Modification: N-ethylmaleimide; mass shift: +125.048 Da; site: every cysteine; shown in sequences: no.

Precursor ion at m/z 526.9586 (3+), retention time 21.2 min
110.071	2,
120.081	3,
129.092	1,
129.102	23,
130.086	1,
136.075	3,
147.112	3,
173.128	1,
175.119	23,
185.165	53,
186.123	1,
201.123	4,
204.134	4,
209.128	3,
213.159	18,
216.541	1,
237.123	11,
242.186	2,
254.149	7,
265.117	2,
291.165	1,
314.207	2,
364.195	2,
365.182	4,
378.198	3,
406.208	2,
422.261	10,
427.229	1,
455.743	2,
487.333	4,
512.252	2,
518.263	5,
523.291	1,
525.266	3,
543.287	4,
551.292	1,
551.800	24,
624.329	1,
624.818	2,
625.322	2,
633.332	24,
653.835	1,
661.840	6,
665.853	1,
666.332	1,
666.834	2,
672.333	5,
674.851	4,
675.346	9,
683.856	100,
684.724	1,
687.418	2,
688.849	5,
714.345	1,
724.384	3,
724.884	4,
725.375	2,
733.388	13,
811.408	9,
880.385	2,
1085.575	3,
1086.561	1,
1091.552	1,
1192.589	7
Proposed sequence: LVTYGSDRAEALKR - 99%
PTMs: none | Elemental formula: C68H115N21O22 | Error: +0.9 ppm | Cleavages seen: 9 of 13 | Protein: Propionyl-CoA carboxylase alpha chain, mitochondrial (Pcca, P14882) | Precursor neutral mass: 1577.854 Da | Residues whose order the peaks leave open: S6-D7, A9-E10, A11-K13
Assignments:
* 683.86 = y12(2+)
* 185.17 = a2
* 551.80 = y10(2+)
* 633.33 = y11(2+)
* 175.12 = y1
* 213.16 = b2
* 733.39 = y13(2+)
* 237.12 = TY-28 internal
* 422.26 = y7(2+)
* 675.35 = y12-17(2+)
* 201.12 = VT internal
* 724.88 = y13-17(2+)
* 487.33 = y4
* 543.29 = y10-17(2+)
* 674.85 = y12-18(2+)
* 724.38 = y13-18(2+)
* 1085.58 = y10-17
* 136.08 = imm. Y
* 314.21 = b3
* 625.32 = y11-17(2+)+i
* 242.19 = LK internal
* 265.12 = TY internal
* 624.82 = y11-17(2+)
* 687.42 = y6
* 523.29 = y9(2+)
* 173.13 = VT-28 internal
* 624.33 = y11-18(2+)

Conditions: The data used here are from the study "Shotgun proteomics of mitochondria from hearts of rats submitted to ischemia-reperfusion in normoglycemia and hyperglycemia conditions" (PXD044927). The sample under study is from Rattus norvegicus. Sample details: material: cardiac mitochondria; treatment: ex vivo ischemia-reperfusion; medium: hyperglycemic Krebs-Henseleit buffer. The protease used was trypsin. The spectra were recorded on Q Exactive HF.